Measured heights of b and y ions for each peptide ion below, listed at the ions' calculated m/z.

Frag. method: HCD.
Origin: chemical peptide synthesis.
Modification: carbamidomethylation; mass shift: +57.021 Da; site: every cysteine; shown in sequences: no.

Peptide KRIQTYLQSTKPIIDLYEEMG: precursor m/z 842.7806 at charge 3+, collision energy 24
- [207.080,40] [y2]
- [336.122,11] [y3]
- [452.274,4] [b7^2]
- [465.165,6] [y4]
- [516.303,7] [b8^2]
- [559.819,3] [b9^2]
- [610.343,3] [b10^2]
- [628.228,3] [y5]
- [674.391,9] [b11^2]
- [704.855,3] [y12^2]
- [779.459,9] [b13^2]
- [836.001,17] [b14^2]
- [893.515,24] [b15^2]
- [950.057,65] [b16^2]
- [1031.588,54] [b17^2]
- [1031.600,54] [b8]
- [1096.110,48] [b18^2]
- [1160.631,100] [b19^2]
- [1219.679,3] [b10]

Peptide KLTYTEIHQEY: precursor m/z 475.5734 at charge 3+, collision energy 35
- [182.081,100] [y1]
- [242.186,13] [b2]
- [304.176,1] [b5^2]
- [343.234,14] [b3]
- [439.182,2] [y3]
- [493.769,10] [b8^2]
- [506.297,16] [b4]
- [557.798,12] [b9^2]
- [576.241,9] [y4]
- [607.345,4] [b5]
- [622.320,7] [b10^2]
- [689.325,6] [y5]
- [736.388,5] [b6]
- [818.368,3] [y6]
- [849.472,6] [b7]
- [986.531,5] [b8]

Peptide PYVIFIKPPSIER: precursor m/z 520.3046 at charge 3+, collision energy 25
- [175.119,4] [y1]
- [261.123,47] [b2]
- [301.169,3] [y5^2]
- [349.695,100] [y6^2]
- [360.192,36] [b3]
- [413.743,13] [y7^2]
- [470.285,4] [y8^2]
- [473.276,15] [b4]
- [479.792,8] [b8^2]
- [504.278,3] [y4]
- [543.819,37] [y9^2]
- [600.361,62] [y10^2]
- [601.330,23] [y5]
- [620.344,33] [b5]
- [649.895,97] [y11^2]
- [698.383,89] [y6]
- [731.427,55] [y12^2]
- [733.428,18] [b6]
- [826.478,11] [y7]
- [861.523,6] [b7]
- [939.562,4] [y8]
- [1086.631,3] [y9]

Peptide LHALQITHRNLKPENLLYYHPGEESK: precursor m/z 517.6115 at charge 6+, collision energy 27
- [147.113,14] [y1]
- [234.145,22] [y2]
- [251.150,32] [b2]
- [322.187,14] [b3]
- [323.656,39] [y6^2]
- [370.501,4] [y9^3]
- [392.185,19] [y7^2]
- [435.271,10] [b4]
- [473.717,11] [y8^2]
- [551.318,6] [b14^3]
- [555.249,100] [y9^2]
- [559.270,6] [y14^3]
- [563.330,13] [b5]
- [589.332,46] [b15^3]
- [611.791,45] [y10^2]
- [627.027,58] [b16^3]
- [646.304,51] [y6]
- [668.333,10] [y11^2]
- [783.363,6] [y7]

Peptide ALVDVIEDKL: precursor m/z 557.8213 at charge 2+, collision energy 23
- [132.102,9] [y1]
- [185.128,100] [b2]
- [260.197,7] [y2]
- [284.197,27] [b3]
- [358.713,1] [y6^2]
- [375.224,11] [y3]
- [399.224,22] [b4]
- [416.227,1] [y7^2]
- [465.761,27] [y8^2]
- [492.274,4] [b9^2]
- [498.292,23] [b5]
- [504.266,22] [y4]
- [522.303,5] [y9^2]
- [611.376,8] [b6]
- [617.350,44] [y5]
- [716.419,20] [y6]
- [740.419,4] [b7]
- [831.446,71] [y7]
- [855.446,4] [b8]
- [930.514,86] [y8]
- [983.541,6] [b9]
- [1043.598,2] [y9]

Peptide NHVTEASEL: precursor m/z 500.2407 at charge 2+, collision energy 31
- [132.102,93] [y1]
- [252.109,100] [b2]
- [261.145,5] [y2]
- [348.177,4] [y3]
- [351.178,96] [b3]
- [370.172,4] [b7^2]
- [452.225,28] [b4]
- [548.256,3] [y5]
- [581.268,53] [b5]
- [652.305,63] [b6]
- [739.337,34] [b7]
- [868.380,19] [b8]

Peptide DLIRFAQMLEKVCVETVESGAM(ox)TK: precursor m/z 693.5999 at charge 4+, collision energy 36
- [147.113,13] [y1]
- [229.118,36] [b2]
- [248.160,17] [y2]
- [262.131,4] [y5^2]
- [305.647,10] [y6^2]
- [342.202,4] [b3]
- [358.708,5] [b6^2]
- [395.196,19] [y3]
- [419.702,4] [y8^2]
- [422.737,17] [b7^2]
- [466.233,12] [y4]
- [470.226,3] [y9^2]
- [498.303,9] [b4]
- [523.254,56] [y5]
- [535.614,3] [b13^3]
- [544.800,6] [b9^2]
- [609.321,4] [b10^2]
- [610.286,100] [y6]
- [645.334,14] [b16^3]
- [673.368,3] [b11^2]
- [678.357,3] [b17^3]
- [716.409,24] [b6]
- [722.903,20] [b12^2]
- [739.329,100] [y7]
- [802.918,31] [b13^2]
- [810.732,3] [y21^3]
- [838.398,18] [y8]
- [842.400,6] [y15^2]
- [844.468,47] [b7]
- [848.427,4] [y22^3]
- [852.452,17] [b14^2]
- [898.942,2] [y16^2]
- [916.974,18] [b15^2]
- [939.445,15] [y9]
- [967.497,13] [b16^2]
- [975.508,30] [b8]
- [1017.032,3] [b17^2]
- [1068.488,3] [y10]
- [1088.592,19] [b9]
- [1217.635,24] [b10]
- [1345.730,2] [b11]

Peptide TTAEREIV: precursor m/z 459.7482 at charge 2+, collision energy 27
- [118.086,16] [y1]
- [203.103,28] [b2]
- [231.170,2] [y2]
- [344.667,5] [b6^2]
- [401.209,4] [b7^2]
- [516.314,4] [y4]
- [645.357,19] [y5]
- [688.326,19] [b6]
- [716.394,100] [y6]
- [801.410,11] [b7]
- [817.441,18] [y7]